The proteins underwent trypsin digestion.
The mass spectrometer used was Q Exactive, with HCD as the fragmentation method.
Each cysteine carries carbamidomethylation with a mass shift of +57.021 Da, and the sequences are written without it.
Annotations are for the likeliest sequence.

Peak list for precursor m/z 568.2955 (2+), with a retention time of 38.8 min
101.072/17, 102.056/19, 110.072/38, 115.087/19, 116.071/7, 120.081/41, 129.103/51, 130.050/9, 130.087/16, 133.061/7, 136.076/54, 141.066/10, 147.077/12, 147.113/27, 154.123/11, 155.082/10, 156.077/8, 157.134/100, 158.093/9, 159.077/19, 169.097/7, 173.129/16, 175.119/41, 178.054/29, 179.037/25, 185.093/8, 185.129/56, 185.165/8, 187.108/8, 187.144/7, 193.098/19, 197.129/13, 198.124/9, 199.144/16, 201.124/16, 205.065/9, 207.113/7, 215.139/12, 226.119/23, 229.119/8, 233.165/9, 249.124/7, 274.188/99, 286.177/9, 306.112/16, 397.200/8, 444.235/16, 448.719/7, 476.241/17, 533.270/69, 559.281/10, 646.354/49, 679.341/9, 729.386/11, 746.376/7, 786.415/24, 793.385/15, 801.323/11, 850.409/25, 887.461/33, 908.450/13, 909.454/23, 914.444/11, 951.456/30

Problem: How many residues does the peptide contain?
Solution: 11 residues.

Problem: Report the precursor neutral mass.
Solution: In daltons, 1134.576, from (m/z − 1.00728) × 2.

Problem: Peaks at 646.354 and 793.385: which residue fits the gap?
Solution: Here the gap is 147.031, a match for methionine (M) with oxidation with its residue mass of 147.035.

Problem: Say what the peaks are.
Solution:
| m/z | ion |
|---|---|
| 157.134 | a2 |
| 158.093 | y1-NH3 |
| 175.119 | y1 |
| 185.129 | b2 |
| 274.188 | y2 |
| 286.177 | b3 |
| 306.112 | internal TGM[Oxidation] |
| 397.200 | y7++ |
| 533.270 | y5 |
| 646.354 | y6 |
| 729.386 | y7-CH4SO |
| 786.415 | y8-CH4SO |
| 793.385 | y7 |
| 850.409 | y8 |
| 887.461 | y9-CH4SO |
| 951.456 | y9 |

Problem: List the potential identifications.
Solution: ALTGM[Oxidation]LGSDVR - 0.99

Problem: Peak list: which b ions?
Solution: b2 and b3.

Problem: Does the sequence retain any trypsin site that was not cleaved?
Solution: It has none.